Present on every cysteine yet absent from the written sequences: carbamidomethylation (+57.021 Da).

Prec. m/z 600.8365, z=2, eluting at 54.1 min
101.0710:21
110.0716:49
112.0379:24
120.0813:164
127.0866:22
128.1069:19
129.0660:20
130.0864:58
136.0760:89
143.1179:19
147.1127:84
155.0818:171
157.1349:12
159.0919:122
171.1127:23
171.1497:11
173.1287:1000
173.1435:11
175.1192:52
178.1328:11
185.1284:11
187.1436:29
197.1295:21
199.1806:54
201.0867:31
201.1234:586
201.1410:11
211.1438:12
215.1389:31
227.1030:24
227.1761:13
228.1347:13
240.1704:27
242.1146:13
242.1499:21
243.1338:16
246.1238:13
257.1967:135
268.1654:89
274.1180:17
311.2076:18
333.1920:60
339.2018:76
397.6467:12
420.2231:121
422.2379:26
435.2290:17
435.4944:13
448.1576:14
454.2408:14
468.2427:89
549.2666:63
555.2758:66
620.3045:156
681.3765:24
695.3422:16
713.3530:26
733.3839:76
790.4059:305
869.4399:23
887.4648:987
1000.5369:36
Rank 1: SILPGIAESWK
Match probability: 0.99
Mods: none | Molecular formula: C56H89N13O16 | Backbone bonds with an ion: 9 of 10 | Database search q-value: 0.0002
Fragment assignments: 127.0866 int PG-CO | 130.0864 y1-NH3 | 143.1179 int GI-CO | 147.1127 y1 | 155.0818 int PG | 157.1349 int IA-CO | 159.0919 immonium W | 171.1127 int GI | 173.1287 a2 | 185.1284 int IA | 199.1806 int IL-CO | 201.0867 int AE | 201.1234 b2 | 211.1438 int LP | 227.1761 int IL | 242.1499 int GIA | 246.1238 int SW-CO | 268.1654 int LPG | 274.1180 int SW | 333.1920 y2 | 339.2018 int PGIA | 420.2231 y3 | 435.2290 y8-H2O++ | 468.2427 int PGIAE | 549.2666 y4 | 555.2758 int PGIAES | 620.3045 y5 | 733.3839 y6 | 790.4059 y7 | 887.4648 y8 | 1000.5369 y9

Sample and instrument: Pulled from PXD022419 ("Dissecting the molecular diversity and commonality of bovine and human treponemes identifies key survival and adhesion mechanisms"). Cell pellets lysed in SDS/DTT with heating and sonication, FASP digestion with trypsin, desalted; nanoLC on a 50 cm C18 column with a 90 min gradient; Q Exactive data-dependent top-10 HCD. The sample: organism: Treponema pedis; material: cell pellet. The enzyme used for digestion was trypsin. The spectra were recorded on Q Exactive.